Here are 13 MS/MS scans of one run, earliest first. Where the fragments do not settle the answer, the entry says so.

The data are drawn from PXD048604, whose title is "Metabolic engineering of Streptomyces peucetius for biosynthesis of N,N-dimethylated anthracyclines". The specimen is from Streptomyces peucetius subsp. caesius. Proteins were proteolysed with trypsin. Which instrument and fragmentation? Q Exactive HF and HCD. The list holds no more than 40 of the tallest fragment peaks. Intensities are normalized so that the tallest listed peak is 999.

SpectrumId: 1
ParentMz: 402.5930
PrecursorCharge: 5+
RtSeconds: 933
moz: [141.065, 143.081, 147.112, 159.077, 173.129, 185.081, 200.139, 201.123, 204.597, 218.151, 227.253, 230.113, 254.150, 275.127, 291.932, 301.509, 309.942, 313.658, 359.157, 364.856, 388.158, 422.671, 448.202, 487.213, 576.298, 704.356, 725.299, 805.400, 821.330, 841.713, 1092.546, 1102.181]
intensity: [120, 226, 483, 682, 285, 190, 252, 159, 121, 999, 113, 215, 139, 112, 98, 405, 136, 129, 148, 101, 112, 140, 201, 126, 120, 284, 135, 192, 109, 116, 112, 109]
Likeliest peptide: LSAAADDHHGASATGAKDDAK (confidence 0.90)
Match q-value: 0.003
Labelled peaks: int. SA-H2O (141.065), int. AA (143.081), y1 (147.112), int. SA (159.077), a2 (173.129), y2-H2O (200.139), b2 (201.123), y2 (218.151), int. SAA (230.113), b3-H2O (254.150), int. KDD (359.157), y4 (448.202), y5 (576.298), y7 (704.356), y8 (805.400)

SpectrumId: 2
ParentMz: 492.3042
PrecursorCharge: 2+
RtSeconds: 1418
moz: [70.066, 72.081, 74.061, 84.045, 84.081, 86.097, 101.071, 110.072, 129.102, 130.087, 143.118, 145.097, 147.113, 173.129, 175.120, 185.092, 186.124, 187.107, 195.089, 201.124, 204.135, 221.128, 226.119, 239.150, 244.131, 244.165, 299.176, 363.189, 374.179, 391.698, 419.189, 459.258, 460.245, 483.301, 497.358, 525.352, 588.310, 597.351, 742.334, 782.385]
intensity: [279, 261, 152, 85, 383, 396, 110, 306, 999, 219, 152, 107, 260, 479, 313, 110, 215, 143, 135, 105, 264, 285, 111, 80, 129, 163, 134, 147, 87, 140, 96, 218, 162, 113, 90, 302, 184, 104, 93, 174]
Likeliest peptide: KGGPVKVNGK (confidence 0.45)
Labelled peaks: imm P (70.066), imm V (72.081), imm K-NH3 (84.081), y1-H2O (129.102), y1-NH3 (130.087), y1 (147.113), b2 (186.124), y2-NH3 (187.107), y2 (204.135), b3-NH3 (226.119), parent-H2O(2+) (483.301)

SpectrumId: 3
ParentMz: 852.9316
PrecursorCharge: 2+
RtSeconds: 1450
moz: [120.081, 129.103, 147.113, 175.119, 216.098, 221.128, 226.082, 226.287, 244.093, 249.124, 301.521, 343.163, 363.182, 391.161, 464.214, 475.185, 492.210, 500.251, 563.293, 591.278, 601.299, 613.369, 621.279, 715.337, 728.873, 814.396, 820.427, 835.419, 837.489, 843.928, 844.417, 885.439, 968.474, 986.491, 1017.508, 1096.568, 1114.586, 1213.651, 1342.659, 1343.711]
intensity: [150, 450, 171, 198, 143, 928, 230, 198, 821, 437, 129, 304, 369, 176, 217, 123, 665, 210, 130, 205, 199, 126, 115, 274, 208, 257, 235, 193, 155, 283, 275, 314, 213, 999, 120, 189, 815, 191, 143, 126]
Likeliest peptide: TFNEVKTAVNTHSEK (confidence 0.99)
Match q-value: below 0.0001
Labelled peaks: imm F (120.081), y1-H2O (129.103), y1 (147.113), int. NT (216.098), a2 (221.128), int. NE-H2O (226.082), int. NE (244.093), b2 (249.124), int. NEV (343.163), y3 (363.182), int. FNE (391.161), a4 (464.214), b4-NH3 (475.185), b4 (492.210), y4 (500.251), b5 (591.278), y5 (601.299), y6 (715.337), y13(2+) (728.873), y7 (814.396), b7 (820.427), parent-H2O(2+) (843.928), parent-NH3(2+) (844.417), y8 (885.439), y9-H2O (968.474), y9 (986.491), y10-H2O (1096.568), y10 (1114.586), y11 (1213.651), b12 (1342.659)

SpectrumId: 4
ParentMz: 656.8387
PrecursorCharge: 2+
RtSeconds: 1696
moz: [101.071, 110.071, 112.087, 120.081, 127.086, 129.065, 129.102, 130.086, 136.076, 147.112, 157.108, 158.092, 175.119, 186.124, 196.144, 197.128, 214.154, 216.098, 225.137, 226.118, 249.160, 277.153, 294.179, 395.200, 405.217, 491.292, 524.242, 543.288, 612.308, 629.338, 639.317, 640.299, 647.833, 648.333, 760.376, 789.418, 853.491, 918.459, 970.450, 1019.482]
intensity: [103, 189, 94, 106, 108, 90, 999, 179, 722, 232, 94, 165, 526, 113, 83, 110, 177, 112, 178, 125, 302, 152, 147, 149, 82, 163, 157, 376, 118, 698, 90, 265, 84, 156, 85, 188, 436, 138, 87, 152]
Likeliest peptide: LYLRQDEYGR (confidence 0.80)
Labelled peaks: imm Q (101.071), imm R-NH3 (112.087), imm Y (136.076), y1-H2O (157.108), y1-NH3 (158.092), y1 (175.119), a2 (249.160), b2 (277.153), y3 (395.200), y4 (524.242), b6 (789.418), b7 (918.459), y8-NH3 (1019.482)

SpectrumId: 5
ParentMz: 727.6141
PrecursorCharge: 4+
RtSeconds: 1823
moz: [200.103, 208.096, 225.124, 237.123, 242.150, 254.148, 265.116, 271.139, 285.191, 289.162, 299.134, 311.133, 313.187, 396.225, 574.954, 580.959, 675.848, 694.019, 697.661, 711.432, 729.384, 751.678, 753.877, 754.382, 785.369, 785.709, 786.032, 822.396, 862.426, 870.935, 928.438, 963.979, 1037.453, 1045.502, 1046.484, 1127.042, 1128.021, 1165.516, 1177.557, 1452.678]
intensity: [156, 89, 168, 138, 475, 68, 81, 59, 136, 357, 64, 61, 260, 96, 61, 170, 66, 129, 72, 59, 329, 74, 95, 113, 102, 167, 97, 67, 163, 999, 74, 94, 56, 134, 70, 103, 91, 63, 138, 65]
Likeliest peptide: IQAAGITYYADPHGKRPGEINHNDGGR (confidence 0.90)
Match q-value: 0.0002
Labelled peaks: int. QA (200.103), b2-NH3 (225.124), int. TY-CO (237.123), b2 (242.150), int. TY (265.116), int. QAA (271.139), a3 (285.191), y3 (289.162), b3 (313.187), y16(3+) (580.959), y20(3+) (751.678), y14(2+) (753.877), y14(2+) M+1 (754.382), y21(3+) (785.369), y21(3+) M+1 (785.709), y15(2+) (822.396), y16-NH3(2+) (862.426), y16(2+) (870.935), y17(2+) (928.438), y18(2+) (963.979), y19(2+) (1045.502), y20(2+) (1127.042), y11 (1165.516), y21(2+) (1177.557)

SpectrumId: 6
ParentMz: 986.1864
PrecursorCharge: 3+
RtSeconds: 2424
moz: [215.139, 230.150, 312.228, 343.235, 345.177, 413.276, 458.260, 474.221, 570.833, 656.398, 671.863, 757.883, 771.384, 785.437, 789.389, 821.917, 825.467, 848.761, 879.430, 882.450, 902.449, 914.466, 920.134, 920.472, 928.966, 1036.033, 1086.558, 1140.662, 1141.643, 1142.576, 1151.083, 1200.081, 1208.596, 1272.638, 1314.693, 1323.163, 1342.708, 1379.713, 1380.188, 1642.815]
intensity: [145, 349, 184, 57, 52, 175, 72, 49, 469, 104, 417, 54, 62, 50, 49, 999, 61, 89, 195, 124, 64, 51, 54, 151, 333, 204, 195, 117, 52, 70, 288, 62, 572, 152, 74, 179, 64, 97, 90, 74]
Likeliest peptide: VVITKDETTIVDGAGDSDQVAGRVNQIR (confidence 0.99)
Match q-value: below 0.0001
Labelled peaks: int. IT (215.139), int. TK (230.150), b3 (312.228), int. ITK (343.235), int. TKD (345.177), b4 (413.276), int. ITKD (458.260), int. TKDE (474.221), y10(2+) (570.833), b6 (656.398), y12(2+) (671.863), y14(2+) (757.883), b7 (785.437), y16(2+) (821.917), y7-NH3 (825.467), y17(2+) (879.430), y26(3+) (920.134), y26(3+) M+1 (920.472), y18(2+) (928.966), y20(2+) (1036.033), y10 (1140.662), y22-NH3(2+) (1142.576), y22(2+) (1151.083), y23-NH3(2+) (1200.081), y23(2+) (1208.596), y24(2+) (1272.638), y25(2+) (1323.163), y12 (1342.708), y26(2+) (1379.713), y16 (1642.815)

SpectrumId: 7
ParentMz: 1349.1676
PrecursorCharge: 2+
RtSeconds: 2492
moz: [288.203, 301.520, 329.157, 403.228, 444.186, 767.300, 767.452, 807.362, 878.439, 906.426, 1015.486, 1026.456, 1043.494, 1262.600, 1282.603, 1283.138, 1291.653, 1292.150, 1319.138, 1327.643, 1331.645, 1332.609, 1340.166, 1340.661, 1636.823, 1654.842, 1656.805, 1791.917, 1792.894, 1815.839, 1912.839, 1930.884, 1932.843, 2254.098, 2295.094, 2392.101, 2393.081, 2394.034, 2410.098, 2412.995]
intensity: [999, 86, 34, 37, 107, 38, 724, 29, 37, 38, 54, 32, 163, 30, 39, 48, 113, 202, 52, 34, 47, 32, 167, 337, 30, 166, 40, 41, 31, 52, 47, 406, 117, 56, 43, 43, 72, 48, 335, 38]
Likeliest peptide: DGRDTVYVHPPQWYTDHKVDLR (confidence 0.90)
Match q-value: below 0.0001
Labelled peaks: y2 (288.203), b3 (329.157), y3 (403.228), b4 (444.186), y6 (767.452), b7 (807.362), a8 (878.439), b8 (906.426), b9-NH3 (1026.456), b9 (1043.494), y21-NH3(2+) (1283.138), y21(2+) (1291.653), y21(2+) M+1 (1292.150), parent-H2O(2+) (1340.166), parent-NH3(2+) (1340.661), y13-H2O (1636.823), y13 (1654.842), y14 (1791.917), b15 (1815.839), b16-H2O (1912.839), b16 (1930.884), y18 (2254.098), b19 (2295.094), b20-H2O (2392.101), b20-NH3 (2393.081), b20 (2410.098)

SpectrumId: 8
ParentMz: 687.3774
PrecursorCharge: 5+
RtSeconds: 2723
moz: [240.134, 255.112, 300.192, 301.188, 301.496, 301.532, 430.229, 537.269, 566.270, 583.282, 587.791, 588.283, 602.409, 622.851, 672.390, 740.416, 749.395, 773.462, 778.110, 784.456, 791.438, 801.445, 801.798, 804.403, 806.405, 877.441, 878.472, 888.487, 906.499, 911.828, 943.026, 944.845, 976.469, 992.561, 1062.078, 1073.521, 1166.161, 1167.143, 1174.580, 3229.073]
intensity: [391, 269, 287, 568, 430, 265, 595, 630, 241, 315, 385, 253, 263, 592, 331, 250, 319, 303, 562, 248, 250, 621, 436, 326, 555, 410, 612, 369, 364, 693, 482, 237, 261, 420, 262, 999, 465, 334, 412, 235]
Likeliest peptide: GSQTGGIVTTEAPIHVSNVQLVVEKDGNKVVTR (confidence 0.90)
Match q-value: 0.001
Labelled peaks: b3-H2O (255.112), int. VVT (300.192), b7-H2O (583.282), y11(2+) (622.851), y12(2+) (672.390), y7 (773.462), y22(3+) (801.445), y8 (888.487), y25(3+) (911.828), y17(2+) (943.026), y26(3+) (944.845), y18(2+) (992.561), y21(2+) (1166.161)

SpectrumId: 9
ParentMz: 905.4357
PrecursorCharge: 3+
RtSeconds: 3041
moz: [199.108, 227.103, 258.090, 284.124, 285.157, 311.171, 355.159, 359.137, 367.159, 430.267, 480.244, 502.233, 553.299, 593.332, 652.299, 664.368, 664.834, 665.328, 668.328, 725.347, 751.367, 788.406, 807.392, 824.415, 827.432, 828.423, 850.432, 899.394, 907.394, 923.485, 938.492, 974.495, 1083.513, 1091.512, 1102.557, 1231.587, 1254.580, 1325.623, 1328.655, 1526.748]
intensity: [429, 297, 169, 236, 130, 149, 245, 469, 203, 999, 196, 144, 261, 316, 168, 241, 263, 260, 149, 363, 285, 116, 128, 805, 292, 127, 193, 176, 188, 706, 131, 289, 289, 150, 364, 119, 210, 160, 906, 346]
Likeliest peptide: unidentified

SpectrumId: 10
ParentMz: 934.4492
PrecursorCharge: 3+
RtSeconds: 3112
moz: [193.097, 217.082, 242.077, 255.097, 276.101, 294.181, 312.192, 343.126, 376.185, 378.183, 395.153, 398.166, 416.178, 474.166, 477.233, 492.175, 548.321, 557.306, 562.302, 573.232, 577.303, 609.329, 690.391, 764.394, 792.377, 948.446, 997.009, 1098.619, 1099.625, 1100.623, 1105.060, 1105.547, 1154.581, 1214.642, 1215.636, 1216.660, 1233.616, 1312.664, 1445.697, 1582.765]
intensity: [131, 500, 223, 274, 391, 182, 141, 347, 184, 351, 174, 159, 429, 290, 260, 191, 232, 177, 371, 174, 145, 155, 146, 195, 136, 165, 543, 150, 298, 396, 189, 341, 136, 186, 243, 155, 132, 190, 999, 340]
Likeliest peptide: no reliable match

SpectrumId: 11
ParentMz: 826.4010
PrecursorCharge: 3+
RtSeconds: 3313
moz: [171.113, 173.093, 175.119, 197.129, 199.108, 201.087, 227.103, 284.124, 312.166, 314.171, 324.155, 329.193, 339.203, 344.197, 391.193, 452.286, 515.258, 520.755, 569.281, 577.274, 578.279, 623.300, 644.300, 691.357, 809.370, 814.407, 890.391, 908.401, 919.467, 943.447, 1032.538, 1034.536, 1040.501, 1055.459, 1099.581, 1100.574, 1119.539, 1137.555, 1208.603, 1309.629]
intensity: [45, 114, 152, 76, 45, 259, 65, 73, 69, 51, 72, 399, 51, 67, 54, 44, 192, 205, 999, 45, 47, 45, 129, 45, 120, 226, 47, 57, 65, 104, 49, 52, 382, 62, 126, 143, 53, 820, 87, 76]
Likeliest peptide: unidentified

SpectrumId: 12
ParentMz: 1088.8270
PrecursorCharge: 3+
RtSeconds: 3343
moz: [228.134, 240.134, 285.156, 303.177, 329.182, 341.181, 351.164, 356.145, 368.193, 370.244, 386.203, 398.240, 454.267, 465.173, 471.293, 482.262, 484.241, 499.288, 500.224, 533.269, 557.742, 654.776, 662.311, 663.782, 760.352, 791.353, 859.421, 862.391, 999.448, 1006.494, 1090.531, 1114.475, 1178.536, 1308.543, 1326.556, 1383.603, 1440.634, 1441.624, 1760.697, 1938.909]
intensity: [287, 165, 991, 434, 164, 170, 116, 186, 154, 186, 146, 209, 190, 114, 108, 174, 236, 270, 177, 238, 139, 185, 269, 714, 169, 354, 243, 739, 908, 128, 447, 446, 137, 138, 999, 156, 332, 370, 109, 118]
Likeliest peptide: no confident match

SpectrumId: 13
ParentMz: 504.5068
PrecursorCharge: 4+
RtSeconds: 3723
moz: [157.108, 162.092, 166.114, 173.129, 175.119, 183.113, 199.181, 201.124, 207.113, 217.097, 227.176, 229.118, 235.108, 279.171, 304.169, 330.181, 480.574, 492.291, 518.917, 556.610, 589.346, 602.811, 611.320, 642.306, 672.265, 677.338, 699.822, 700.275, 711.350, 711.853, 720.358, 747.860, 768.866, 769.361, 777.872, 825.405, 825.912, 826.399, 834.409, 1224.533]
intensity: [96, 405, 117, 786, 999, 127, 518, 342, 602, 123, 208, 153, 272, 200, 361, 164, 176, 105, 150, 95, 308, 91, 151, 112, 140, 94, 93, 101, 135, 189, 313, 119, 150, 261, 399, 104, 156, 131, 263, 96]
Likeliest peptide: FSLLDSMTEIRDFERR (confidence 0.99)
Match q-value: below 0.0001
Labelled peaks: y1-H2O (157.108), y2(2+) (166.114), int. SL-CO (173.129), y1 (175.119), int. SL-H2O (183.113), int. LL-CO (199.181), int. SL (201.124), a2 (207.113), b2-H2O (217.097), int. LL (227.176), int. LD (229.118), b2 (235.108), y4(2+) (304.169), b3-H2O (330.181), y11(3+) (480.574), y12(3+) (518.917), y13(3+) (556.610), y9-NH3(2+) (602.811), y9(2+) (611.320), y11-H2O(2+) (711.350), y11-H2O(2+) M+1 (711.853), y11(2+) (720.358), y12-H2O(2+) (768.866), y12-H2O(2+) M+1 (769.361), y12(2+) (777.872), y13-H2O(2+) (825.405), y13-H2O(2+) M+1 (825.912), y13(2+) (834.409)